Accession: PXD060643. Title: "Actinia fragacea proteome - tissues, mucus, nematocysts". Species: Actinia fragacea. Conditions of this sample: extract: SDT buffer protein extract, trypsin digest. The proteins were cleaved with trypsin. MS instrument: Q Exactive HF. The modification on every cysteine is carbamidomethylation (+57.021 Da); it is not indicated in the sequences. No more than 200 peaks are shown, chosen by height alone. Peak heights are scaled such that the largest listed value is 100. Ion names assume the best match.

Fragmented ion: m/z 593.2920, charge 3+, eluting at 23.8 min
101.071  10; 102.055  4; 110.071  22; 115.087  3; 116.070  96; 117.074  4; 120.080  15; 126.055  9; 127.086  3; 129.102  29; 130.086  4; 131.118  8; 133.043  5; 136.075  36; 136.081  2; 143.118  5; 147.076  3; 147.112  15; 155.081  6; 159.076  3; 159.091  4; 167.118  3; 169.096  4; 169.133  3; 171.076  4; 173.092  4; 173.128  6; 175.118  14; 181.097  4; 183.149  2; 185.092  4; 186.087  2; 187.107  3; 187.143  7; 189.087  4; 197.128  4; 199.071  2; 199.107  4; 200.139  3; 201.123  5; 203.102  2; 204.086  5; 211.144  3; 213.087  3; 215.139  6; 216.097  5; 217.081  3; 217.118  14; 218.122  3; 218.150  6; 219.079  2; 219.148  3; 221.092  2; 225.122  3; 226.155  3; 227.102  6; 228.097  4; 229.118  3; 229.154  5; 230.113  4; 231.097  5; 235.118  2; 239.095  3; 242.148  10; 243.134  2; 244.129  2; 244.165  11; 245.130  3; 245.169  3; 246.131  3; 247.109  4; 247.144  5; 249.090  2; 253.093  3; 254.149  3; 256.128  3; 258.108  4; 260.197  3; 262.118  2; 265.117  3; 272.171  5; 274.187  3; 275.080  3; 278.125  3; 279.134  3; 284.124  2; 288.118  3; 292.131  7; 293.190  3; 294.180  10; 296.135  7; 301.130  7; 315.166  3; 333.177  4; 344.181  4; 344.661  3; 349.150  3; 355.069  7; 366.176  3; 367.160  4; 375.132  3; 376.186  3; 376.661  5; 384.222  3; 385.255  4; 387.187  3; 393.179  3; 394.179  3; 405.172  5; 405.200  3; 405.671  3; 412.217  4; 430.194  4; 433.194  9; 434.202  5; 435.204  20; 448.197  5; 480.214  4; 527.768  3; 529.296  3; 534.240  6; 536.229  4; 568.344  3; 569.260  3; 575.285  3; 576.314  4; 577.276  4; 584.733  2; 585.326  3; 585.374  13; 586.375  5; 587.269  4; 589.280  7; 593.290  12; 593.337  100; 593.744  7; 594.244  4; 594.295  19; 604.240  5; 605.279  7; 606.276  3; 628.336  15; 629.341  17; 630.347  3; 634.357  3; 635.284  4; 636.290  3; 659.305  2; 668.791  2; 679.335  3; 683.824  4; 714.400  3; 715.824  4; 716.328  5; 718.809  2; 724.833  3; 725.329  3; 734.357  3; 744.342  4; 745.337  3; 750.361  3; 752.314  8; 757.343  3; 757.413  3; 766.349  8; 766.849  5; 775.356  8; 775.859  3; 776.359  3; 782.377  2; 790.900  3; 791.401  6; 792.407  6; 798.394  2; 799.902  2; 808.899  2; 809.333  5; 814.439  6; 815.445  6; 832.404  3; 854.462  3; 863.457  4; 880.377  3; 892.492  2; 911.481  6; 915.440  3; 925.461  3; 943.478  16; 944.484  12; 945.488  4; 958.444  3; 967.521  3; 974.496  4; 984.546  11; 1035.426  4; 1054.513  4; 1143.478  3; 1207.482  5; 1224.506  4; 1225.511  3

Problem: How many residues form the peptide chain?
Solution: Peptide length = 17 residues.

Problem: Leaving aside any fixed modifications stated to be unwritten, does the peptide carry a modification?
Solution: Yes, list oxidation on M7.

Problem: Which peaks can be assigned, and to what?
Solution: Imm-E = 102.055, Imm-H = 110.071, y1 = 116.070, y1 M+1 = 117.074, b2 = 159.076, y2-H2O = 211.144, y2 = 229.154, b3-H2O = 278.125, int. GPE = 284.124, b3 = 296.135, b7++ = 376.661, b8++ = 405.172, a4 = 405.200, b8++ M+1 = 405.671, int. EGDK = 430.194, b4 = 433.194, b4 M+1 = 434.202, b5 = 534.240, b6-H2O = 587.269, prec+++ = 593.290, b12++ = 604.240, b6 = 605.279, b14-H2O++ = 715.824, b14-H2O++ M+1 = 716.328, b14++ = 724.833, b14++ M+1 = 725.329, b8-CH4SO = 745.337, b7 = 752.314, b15-H2O++ = 766.349, b15-H2O++ M+1 = 766.849, b15++ = 775.356, b15++ M+1 = 775.859, b15++ M+2 = 776.359, b8 = 809.333, y8-H2O = 854.462, b10 = 1035.426, b12-CH4SO = 1143.478, b12 = 1207.482

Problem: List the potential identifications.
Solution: TGHHTAM(ox)GPEGDKLTLP
How sure: high

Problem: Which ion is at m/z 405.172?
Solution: m/z 405.172 corresponds to b8++, i.e. the first 8 residues (TGHHTAMG), charge 2+.

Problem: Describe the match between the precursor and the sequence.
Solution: The deviation from the calculated m/z of 593.2894 is +4.3 ppm.

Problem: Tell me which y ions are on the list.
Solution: y1 and y2.